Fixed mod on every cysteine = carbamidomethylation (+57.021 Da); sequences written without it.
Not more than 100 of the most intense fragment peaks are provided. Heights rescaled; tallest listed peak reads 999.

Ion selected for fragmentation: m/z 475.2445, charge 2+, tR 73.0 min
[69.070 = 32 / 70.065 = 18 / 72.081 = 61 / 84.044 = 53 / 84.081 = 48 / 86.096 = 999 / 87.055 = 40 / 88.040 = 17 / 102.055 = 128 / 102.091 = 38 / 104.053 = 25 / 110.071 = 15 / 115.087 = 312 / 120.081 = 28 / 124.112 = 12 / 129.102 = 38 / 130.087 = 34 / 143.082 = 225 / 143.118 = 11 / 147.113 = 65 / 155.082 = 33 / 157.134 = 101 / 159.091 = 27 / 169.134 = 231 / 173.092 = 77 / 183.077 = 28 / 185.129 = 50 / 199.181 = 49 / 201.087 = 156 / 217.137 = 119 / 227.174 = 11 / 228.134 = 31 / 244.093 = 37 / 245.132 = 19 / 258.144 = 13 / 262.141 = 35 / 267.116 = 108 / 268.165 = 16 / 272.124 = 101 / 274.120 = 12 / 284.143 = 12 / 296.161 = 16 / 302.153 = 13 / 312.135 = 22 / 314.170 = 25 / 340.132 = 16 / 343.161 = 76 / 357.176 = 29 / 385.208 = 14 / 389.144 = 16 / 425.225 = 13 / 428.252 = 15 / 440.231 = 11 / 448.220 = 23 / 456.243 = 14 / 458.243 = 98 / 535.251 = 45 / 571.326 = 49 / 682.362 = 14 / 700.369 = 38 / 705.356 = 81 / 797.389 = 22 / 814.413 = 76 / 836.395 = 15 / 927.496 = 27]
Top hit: LMGISWDK (prob. 0.99)
Modified residues: none; Chemical formula: C43H68N10O12S; Calculated mass: 948.4739 Da; Precursor error: +0.6 ppm; Intensity explained: 39%; Protein match: GlutamylGlutaminyl-tRNA synthetase (gltX2, O25360); Residues: 60-67; Organism: Helicobacter pylori
Labelled peaks: {"86.096": "imm L/I", "217.137": "a2", "705.356": "y6", "147.113": "y1", "84.081": "imm K-17", "535.251": "y4", "129.102": "y1-18", "262.141": "y2", "130.087": "y1-17", "159.091": "imm W", "104.053": "imm M", "448.220": "y3", "245.132": "b2", "88.040": "imm D", "389.144": "internal-SWD", "836.395": "y7", "302.153": "b3", "258.144": "internal-GIS", "284.143": "b3-18"}

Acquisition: Conditions of this sample: organism: Helicobacter pylori. The peptides result from digestion with trypsin.